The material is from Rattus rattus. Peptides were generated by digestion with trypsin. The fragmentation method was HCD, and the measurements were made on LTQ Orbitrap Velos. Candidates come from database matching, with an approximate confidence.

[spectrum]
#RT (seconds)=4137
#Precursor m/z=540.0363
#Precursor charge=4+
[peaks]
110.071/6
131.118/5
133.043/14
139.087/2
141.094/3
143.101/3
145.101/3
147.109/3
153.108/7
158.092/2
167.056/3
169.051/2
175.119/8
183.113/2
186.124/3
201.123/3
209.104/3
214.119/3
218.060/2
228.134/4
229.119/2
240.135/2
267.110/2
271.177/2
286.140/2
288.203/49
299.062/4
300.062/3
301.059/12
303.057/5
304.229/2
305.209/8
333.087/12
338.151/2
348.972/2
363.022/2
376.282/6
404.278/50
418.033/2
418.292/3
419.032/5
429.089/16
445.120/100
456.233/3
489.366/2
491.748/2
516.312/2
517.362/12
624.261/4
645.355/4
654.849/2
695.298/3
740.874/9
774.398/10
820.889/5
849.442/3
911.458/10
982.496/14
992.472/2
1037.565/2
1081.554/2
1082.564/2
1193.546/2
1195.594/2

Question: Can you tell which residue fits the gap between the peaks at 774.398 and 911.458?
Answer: A gap of 137.060 fits histidine (H), residue mass 137.059.

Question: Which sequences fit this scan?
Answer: [iTRAQ8plex]-VLC[Carbamidomethyl]GDLNVAHEEIDLR 99%

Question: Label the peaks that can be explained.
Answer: b1 at 404.278, y2 at 288.203, y8 at 982.496, immonium C(cam) at 133.043, b2 at 517.362, int C[Carbamidomethyl]GD at 333.087, y7 at 911.458, y6 at 774.398, y13(2+) at 740.874, y1 at 175.119, tag ion at 305.209, immonium H at 110.071, a1 at 376.282, y14(2+) at 820.889, y5 at 645.355, int LN at 228.134, y7(2+) at 456.233, int NV-CO at 186.124, int DL-CO at 201.123, int NV at 214.119, int AH at 209.104, b5 at 849.442, int C[Carbamidomethyl]G at 218.060, y11(2+) at 654.849, y4 at 516.312, y9 13C at 1082.564, int HE at 267.110, a2 at 489.366, y9 at 1081.554, int GDL at 286.140, y2-NH3 at 271.177, int AHE at 338.151, y1-NH3 at 158.092, int DL at 229.119, y10 at 1195.594, y8(2+) at 491.748

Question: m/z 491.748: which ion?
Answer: m/z 491.748 represents y8(2+), namely the last 8 residues (AHEEIDLR), charge 2+.

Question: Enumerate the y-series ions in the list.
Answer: y1, y2, y4, y5, y6, y7, y8, y9, y10, y11, y13 and y14.